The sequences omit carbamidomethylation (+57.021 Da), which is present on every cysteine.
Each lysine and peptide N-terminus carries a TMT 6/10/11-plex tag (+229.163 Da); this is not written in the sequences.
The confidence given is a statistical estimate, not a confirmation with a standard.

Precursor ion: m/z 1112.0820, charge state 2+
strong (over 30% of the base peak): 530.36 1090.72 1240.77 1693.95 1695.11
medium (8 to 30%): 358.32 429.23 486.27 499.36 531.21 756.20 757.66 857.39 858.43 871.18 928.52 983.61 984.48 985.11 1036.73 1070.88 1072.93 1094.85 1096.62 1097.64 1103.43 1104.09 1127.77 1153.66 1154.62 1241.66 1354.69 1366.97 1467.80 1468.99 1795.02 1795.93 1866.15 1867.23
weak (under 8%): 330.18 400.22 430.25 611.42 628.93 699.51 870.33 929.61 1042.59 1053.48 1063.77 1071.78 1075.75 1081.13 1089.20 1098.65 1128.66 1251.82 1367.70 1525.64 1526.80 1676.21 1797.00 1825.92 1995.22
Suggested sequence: QATPENLSGPAAGTAEVQPR - 99%
Chemical formula: C91[13C]4H156N27[15N]O33 | Matched intensity: 53% | Backbone bonds with an ion: 12 of 19 | From protein: Peptide-N-asparagine amidase (PAPYR_2577, A0ABQ8UPM8) | Species: Paratrimastix pyriformis
Labelled peaks:
m/z 330.18: a1
m/z 358.32: b1
m/z 400.22: y3
m/z 429.23: b2
m/z 430.25: b2 isotope
m/z 499.36: y4
m/z 530.36: b3
m/z 531.21: b3 isotope
m/z 611.42: y5-NH3
m/z 699.51: y6
m/z 857.39: y8
m/z 858.43: y8 isotope
m/z 928.52: y9
m/z 929.61: y9 isotope
m/z 983.61: b7
m/z 984.48: b7 isotope
m/z 1042.59: a8
m/z 1053.48: b8-NH3
m/z 1096.62: y11
m/z 1103.43: precursor-H2O 2+
m/z 1127.77: b9
m/z 1128.66: b9 isotope
m/z 1153.66: y12
m/z 1154.62: y12 isotope
m/z 1240.77: y13
m/z 1241.66: y13 isotope
m/z 1467.80: y15
m/z 1693.95: y17
m/z 1795.02: y18
m/z 1866.15: y19
m/z 1867.23: y19 isotope

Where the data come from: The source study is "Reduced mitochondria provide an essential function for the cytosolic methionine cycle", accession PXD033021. Organism: Paratrimastix pyriformis. The sample: material: cells; tmt channels: differential centrifugation subcellular fractions (LOPIT). Protein digestion was performed with trypsin. Note that the data were acquired on Orbitrap Fusion with CID fragmentation. Fragment tolerance: 0.5 m/z.